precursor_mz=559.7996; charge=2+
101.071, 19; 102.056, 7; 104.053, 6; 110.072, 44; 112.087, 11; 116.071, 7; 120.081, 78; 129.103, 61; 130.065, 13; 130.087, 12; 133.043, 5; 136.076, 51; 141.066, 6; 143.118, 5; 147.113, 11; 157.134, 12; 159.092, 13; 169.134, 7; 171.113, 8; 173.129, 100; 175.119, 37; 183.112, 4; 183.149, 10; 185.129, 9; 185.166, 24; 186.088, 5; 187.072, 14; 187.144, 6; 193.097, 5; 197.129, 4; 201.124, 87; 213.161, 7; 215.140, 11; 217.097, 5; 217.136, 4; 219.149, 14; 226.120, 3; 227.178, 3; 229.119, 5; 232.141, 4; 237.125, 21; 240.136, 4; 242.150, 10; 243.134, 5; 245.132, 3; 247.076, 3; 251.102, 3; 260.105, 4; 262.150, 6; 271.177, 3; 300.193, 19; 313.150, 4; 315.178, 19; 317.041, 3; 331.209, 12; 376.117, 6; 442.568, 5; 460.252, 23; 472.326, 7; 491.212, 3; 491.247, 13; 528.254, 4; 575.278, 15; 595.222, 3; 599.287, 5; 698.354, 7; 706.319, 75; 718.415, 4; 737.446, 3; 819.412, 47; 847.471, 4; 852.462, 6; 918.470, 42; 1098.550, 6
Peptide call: SLVIMDEVGR (confidence 99%)
Modified residues: none
Molecular formula: C47H83N13O16S
Monoisotopic mass: 1117.5801 Da
Matched intensity: 48%
Fragment ions: {"102.06": "imm E", "104.05": "imm M", "112.09": "imm R-NH3", "173.13": "a2", "175.12": "y1", "183.11": "b2-H2O", "185.17": "internal-LV-CO", "201.12": "b2", "213.16": "internal-LV", "217.14": "internal-IM-CO", "229.12": "internal-EV", "232.14": "y2", "245.13": "internal-IM", "247.08": "internal-MD", "300.19": "b3", "331.21": "y3", "376.12": "internal-MDE", "460.25": "y4", "575.28": "y5", "706.32": "y6", "819.41": "y7", "918.47": "y8"}

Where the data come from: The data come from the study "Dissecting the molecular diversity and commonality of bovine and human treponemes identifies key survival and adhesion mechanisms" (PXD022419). Sample details: material: cell pellet. Cleaved with trypsin. Data acquired on Q Exactive.